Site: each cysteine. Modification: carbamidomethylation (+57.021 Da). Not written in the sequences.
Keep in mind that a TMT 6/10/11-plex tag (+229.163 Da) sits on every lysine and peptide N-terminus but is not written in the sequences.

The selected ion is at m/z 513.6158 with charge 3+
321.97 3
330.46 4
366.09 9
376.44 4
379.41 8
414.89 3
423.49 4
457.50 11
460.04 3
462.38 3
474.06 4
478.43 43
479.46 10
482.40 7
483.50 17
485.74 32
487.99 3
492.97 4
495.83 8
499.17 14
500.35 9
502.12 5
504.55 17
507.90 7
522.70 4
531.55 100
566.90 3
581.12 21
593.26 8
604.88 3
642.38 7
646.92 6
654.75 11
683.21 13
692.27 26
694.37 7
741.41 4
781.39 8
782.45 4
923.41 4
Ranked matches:
* RICVSTDVFGR [secure, 99%]
Theoretical neutral mass: 1537.8238 Da
Mass error: +1.2 ppm
Matched intensity: 59%
Bond coverage: 8 of 10
Protein: ATP-dependent RNA helicase SUB2 (SUB2, Q07478)
Location: 358-368
Protein's organism: Saccharomyces cerevisiae
Order not shown by the fragments: R1-I2, C3-V4
Peak labels: 379.41 = y3 +FGR, 478.43 = y4 +V, 593.26 = y5 +D, 694.37 = y6 +T, 781.39 = y7 +S, 499.17 = b2 +RI, 423.49 = b5^2+ +CVS, 474.06 = b6^2+ +T, 531.55 = b7^2+ +D, 581.12 = b8^2+ +V, 654.75 = b9^2+ +F, 683.21 = b10^2+ +G, 482.40 = b2-NH3, 642.38 = b3-NH3, 741.41 = b4-NH3, 479.46 = y4 isotope, 782.45 = y7 isotope

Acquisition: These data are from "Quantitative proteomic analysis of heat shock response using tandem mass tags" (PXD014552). The sample originates from Saccharomyces cerevisiae. Sample conditions: run type: fraction series; method: TMT 2-plex, multinotch SPS-MS3, Orbitrap Fusion; fraction: super-fraction 7. The fragment scans are low resolution (about ±0.5 m/z).